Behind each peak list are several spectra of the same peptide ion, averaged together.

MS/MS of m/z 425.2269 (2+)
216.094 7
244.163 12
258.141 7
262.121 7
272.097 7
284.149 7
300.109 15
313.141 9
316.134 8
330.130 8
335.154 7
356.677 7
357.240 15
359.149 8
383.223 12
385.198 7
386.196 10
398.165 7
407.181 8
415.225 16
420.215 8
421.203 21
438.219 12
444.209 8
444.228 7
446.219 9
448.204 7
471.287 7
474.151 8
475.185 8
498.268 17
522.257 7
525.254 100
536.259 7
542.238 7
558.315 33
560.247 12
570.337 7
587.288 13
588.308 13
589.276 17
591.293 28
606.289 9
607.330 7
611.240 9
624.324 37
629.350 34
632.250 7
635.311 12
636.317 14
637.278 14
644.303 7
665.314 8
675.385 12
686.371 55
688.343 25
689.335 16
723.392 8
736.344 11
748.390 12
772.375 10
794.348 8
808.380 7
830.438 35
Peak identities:
216.09 int. GAS
244.16 y2
330.13 int. GASN
357.24 y3
386.20 int. ASNL
471.29 y4
475.19 b5-H2O
558.32 y5
606.29 b6
629.35 y6
686.37 y7
Putative peptide: YGASNLPK, 99%
Molecular formula: C38H60N10O12; Theoretical neutral mass: 848.4392 Da; Share of listed intensity explained: 22%; Backbone bonds with an ion: 6 of 7

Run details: The sample was taken from Zea mays. These are CID spectra.